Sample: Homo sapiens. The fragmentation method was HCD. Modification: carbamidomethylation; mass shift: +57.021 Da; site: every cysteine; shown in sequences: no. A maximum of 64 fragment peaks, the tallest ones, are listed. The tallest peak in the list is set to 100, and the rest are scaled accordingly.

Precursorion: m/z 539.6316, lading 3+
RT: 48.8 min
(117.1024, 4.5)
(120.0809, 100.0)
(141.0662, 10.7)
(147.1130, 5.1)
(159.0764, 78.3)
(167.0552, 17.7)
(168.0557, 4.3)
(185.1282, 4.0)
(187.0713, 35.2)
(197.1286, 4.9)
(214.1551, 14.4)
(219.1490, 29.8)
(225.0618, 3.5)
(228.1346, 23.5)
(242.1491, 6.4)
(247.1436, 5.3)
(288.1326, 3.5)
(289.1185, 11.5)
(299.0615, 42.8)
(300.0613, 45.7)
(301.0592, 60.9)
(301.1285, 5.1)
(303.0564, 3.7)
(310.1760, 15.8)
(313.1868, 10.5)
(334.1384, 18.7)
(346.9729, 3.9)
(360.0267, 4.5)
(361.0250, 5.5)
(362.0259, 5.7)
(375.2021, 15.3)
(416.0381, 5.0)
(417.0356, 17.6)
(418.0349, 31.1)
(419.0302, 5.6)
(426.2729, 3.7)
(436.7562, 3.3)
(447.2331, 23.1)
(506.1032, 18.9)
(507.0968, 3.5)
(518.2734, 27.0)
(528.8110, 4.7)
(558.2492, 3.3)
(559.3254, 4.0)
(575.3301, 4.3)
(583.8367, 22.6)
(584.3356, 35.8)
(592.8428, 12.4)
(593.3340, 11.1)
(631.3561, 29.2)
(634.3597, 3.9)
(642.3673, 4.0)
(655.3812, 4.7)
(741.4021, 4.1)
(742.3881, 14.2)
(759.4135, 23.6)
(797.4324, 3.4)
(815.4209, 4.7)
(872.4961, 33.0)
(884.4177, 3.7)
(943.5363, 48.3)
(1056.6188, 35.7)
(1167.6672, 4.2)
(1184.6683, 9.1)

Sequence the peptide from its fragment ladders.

The neutral mass calculated from the precursor m/z 539.6316 and charge 3+ is 1615.873 Da.

y-ion ladder, read starting at the C-terminus, from H2O plus a proton (19.018):
y1 147.1130: +128.0952 = K
y2 310.1760: +163.0630 = Y
y3 447.2331: +137.0571 = H
y4 518.2734: +71.0403 = A
y5 631.3561: +113.0827 = L/I
y6 759.4135: +128.0574 = Q
y7 872.4961: +113.0826 = L/I
y8 943.5363: +71.0402 = A
y9 1056.6188: +113.0825 = L/I
y10 1184.6683: +128.0495 = Q
Mass difference, last y ion to MH+: 432.21 = a gap that this step does not resolve

The b-ion series, read from the N-terminus, with a start of 1.007 (one proton):
b? 187.0713: +186.0640 = tentatively W, or A + D, or E + G, order unknown
b? 334.1384: +147.0671 = F

From b 334.1384, y 1184.6683 and the neutral mass: 99.08 = V

Reading, N- to C-terminus: [gap 186.0640]FVQLALQLAHYK (unresolved stretches are given as masses). L = Leu or Ile.

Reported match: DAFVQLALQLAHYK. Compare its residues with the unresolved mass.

Gap 186.0640 -> DA (186.064)
Calculated mass 1615.872 Da; observed 1615.873 Da.

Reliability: 99%
Matched peaks: 120.0809: imm F | 159.0764: a2 | 943.5363: y8 | 584.3356: y10-17^2 | 1056.6188: y9 | 187.0713: b2 | 872.4961: y7 | 219.1490: internal-FV-28 | 631.3561: y5 | 518.2734: y4 | 759.4135: y6 | 228.1346: internal-VQ | 447.2331: y3 | 334.1384: b3 | 310.1760: y2 | 375.2021: internal-FVQ | 214.1551: internal-QL-28 | 742.3881: y6-17 | 592.8428: y10^2 | 313.1868: internal-QLA | 1184.6683: y10 | 242.1491: internal-QL | 247.1436: internal-FV | 301.1285: internal-HY | 147.1130: y1 | 528.8110: y9^2 | 1167.6672: y10-17 | 642.3673: y11^2 | 185.1282: internal-LA | 426.2729: internal-QLAL | 436.7562: y7^2